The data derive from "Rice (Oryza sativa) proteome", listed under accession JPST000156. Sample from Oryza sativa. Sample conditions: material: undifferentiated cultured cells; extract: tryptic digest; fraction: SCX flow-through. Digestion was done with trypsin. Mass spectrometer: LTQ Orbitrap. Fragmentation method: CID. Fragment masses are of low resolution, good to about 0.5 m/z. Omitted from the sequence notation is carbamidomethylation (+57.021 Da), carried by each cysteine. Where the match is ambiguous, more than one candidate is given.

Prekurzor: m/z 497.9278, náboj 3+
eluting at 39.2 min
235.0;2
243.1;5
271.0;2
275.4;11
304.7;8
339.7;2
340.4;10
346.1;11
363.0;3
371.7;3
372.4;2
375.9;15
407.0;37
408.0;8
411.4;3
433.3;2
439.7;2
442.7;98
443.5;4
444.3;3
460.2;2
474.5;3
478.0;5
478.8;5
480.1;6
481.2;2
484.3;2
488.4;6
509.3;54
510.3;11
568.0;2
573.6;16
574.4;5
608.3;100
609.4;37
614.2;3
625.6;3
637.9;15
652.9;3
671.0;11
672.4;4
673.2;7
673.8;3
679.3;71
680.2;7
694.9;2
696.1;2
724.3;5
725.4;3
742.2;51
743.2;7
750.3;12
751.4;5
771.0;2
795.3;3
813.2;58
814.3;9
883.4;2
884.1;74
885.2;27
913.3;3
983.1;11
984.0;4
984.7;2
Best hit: IEEELGAAAVYAGAK 99%
Molecular formula: C66H106N16O23
Precursor error: -0.1 ppm
Explained intensity: 69%
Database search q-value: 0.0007
Precursor neutral mass: 1490.762 Da
Fragment assignments: y3 = 275.4, y4 = 346.1, y5 = 509.3, y6 = 608.3, y7 = 679.3, y7++ = 340.4, y8 = 750.3, y8++ = 375.9, y10++ = 439.7, b2 = 243.1, b5 = 614.2, b6 = 671.0, b7 = 742.2, b7++ = 371.7, b8 = 813.2, b8++ = 407.0, b9++ = 442.7, b11++ = 573.6, b13++ = 637.9, y5 M+1 = 510.3, y7 M+1 = 680.2, b7 M+1 = 743.2, y8 M+1 = 751.4, b8 M+1 = 814.3